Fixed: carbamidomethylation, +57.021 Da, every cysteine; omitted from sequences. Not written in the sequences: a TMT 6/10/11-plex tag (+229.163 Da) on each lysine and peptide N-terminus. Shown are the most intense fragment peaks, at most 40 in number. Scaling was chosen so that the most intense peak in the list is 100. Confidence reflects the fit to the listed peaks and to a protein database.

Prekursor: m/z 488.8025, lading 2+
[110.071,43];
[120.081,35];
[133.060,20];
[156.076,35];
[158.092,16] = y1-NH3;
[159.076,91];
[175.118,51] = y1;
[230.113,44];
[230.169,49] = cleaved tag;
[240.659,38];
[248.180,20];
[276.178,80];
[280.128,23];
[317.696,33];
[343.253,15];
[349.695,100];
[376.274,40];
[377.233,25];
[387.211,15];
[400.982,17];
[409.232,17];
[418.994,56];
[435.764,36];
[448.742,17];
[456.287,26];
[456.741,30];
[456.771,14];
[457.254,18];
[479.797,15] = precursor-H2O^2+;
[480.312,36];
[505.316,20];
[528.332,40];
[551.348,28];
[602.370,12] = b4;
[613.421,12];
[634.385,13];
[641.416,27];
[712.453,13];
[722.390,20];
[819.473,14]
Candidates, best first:
1) TTLGLSR - fairly confident, 90%
PTMs: only the fixed ones | Molecular formula: C39[13C]4H78N11[15N]O13 | Explained intensity: 11% | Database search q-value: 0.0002 | Source protein: ABC transporter ATP-binding protein (DQK91_17240, A0A6P1ZFN0) | Taxon: Oceanidesulfovibrio marinus | Neutral mass: 975.590 Da | Order not fixed by the main ion series: T1-G4, L5-S6

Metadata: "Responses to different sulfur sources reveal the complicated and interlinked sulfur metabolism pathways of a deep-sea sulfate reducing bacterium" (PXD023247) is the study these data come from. Material from Oceanidesulfovibrio marinus was analysed. Recorded for this sample: run type: fraction series; strain: CS1; material: cells. The proteins were cleaved with trypsin. Fragmentation was carried out by HCD, with Q Exactive Plus as the instrument.